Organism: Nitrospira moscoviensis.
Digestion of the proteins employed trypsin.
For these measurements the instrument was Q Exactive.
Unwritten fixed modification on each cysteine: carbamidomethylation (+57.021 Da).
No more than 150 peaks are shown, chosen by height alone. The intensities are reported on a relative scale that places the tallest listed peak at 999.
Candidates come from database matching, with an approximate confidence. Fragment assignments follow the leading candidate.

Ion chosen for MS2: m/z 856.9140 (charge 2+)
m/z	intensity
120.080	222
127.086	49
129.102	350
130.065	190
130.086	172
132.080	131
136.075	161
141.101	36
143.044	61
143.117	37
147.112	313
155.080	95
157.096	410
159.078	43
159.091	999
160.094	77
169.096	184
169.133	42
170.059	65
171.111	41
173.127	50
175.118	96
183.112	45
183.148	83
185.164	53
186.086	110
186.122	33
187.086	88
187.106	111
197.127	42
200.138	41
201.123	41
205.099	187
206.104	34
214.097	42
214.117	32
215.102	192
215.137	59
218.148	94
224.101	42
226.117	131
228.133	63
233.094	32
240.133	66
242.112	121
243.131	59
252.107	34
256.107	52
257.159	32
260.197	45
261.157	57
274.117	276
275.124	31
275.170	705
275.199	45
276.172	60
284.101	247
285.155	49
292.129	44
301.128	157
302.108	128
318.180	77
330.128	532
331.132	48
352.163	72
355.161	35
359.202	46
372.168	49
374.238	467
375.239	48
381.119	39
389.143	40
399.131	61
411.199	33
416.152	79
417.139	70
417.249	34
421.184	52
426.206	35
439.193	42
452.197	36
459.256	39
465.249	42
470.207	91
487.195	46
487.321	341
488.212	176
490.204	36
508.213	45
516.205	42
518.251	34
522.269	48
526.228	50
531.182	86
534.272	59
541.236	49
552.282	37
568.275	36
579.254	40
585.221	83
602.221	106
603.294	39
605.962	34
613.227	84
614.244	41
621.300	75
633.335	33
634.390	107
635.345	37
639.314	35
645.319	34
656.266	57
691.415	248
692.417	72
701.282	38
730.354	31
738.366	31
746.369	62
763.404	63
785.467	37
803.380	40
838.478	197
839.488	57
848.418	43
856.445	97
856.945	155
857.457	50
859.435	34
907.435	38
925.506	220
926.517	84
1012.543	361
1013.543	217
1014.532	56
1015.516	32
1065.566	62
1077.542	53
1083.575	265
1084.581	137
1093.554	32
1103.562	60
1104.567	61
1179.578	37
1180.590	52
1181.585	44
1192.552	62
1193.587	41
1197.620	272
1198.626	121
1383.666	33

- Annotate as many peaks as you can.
  y1+ +K	147.112
y2+ +A	218.148
y3+ +G	275.170
y4+ +V	374.238
y5+ +L	487.321
y6+ +F	634.390
y7+ +G	691.415
y8+ +F	838.478
y9+ +S	925.506
y10+ +S	1012.543
y11+ +A	1083.575
y12+ +N	1197.620
b2+ +VD	215.102
b3+ +D	330.128
b4+ +W	516.205
b6+ +NA	701.282
y1-H2O+	129.102
y1-NH3+	130.086
y2-H2O+	200.138
y2-NH3+	201.123
y3-H2O+	257.159
y11-H2O+	1065.566
y12-NH3+	1180.590
b5-NH3+	613.227
a2+	187.106
a4+	488.212
int. VG	157.096
int. NA	186.086
int. VGA	228.133
int. FL	261.157
int. SFG-H2O	274.117
int. SFG	292.129
int. WN	301.128
int. GFL	318.180
int. FGF	352.163
int. DWN	416.152
int. DDW	417.139
int. GFLV	417.249
int. SFGF	439.193
int. FGFL	465.249
int. DDWN	531.182
imm. F	120.080
imm. W	159.091
imm. W isotope	160.094
y3+ isotope	276.172
b3+ isotope	331.132
y4+ isotope	375.239
y7+ isotope	692.417
y8+ isotope	839.488
y9+ isotope	926.517
y10+ isotope	1013.543
y11+ isotope	1084.581
y12-NH3+ isotope	1181.585
y12+ isotope	1198.626

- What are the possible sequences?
  #1 VDDWNASSFGFLVGAK, 0.99

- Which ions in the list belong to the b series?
  b2, b3, b4 and b6.

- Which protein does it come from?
  Outer membrane protein beta-barrel domain-containing protein (NITMOv2_0306, A0A0K2G798), residues 197 to 212.

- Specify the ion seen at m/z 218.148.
  At m/z 218.148: y2+, corresponding to the last 2 residues (AK), charge 1+.